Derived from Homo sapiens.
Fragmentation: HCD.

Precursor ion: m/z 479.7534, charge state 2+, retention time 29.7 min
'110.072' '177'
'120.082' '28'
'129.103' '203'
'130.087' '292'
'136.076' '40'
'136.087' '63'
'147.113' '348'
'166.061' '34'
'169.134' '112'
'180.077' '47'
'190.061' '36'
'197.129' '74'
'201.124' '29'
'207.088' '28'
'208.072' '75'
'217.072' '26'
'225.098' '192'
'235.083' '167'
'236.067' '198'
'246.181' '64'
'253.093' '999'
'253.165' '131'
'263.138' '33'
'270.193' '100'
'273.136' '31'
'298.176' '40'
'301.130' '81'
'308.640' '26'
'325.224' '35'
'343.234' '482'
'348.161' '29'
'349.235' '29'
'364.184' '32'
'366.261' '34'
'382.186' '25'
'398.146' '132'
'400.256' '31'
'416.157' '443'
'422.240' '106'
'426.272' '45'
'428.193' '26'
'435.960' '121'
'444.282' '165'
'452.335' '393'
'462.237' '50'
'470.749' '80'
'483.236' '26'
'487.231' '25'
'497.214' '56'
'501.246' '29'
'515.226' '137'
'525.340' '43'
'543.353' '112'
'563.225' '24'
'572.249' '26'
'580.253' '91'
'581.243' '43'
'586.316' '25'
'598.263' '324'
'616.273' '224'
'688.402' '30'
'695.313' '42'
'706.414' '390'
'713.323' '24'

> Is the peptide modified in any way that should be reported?
No, nothing to report.

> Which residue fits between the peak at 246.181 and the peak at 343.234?
Observed 97.053, residue mass 97.053, matched to proline (P).

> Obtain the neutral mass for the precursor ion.
A neutral mass of 957.492 Da follows from (m/z − 1.00728) × 2.

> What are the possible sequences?
- DHYVTPVK, probability 99%

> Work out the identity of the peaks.
253.093 b2; 343.234 y3; 416.157 b3; 706.414 y6; 147.113 y1; 598.263 b5-H2O; 130.087 y1-NH3; 616.273 b5; 129.103 y1-H2O; 225.098 a2; 110.072 H immonium; 235.083 b2-H2O; 444.282 y4; 515.226 b4; 398.146 b3-H2O; 543.353 y5; 169.134 internal-PV-CO; 422.240 y7^2+; 301.130 internal-HY; 470.749 parent-H2O^2+; 197.129 internal-PV; 246.181 y2; 497.214 b4-H2O; 426.272 y4-H2O; 525.340 y5-H2O; 695.313 b6-H2O; 298.176 internal-VTP; 136.076 Y immonium; 325.224 y3-H2O; 263.138 internal-YV; 364.184 internal-YVT; 273.136 internal-HY-CO; 688.402 y6-H2O; 501.246 internal-HYVT; 201.124 internal-VT; 348.161 b6-H2O^2+; 308.640 b5^2+; 487.231 a4; 713.323 b6

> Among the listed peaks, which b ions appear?
b2, b3, b4, b5 and b6.

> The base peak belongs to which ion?
The ion b2 accounts for m/z 253.093: the first 2 residues (DH), charge 1+.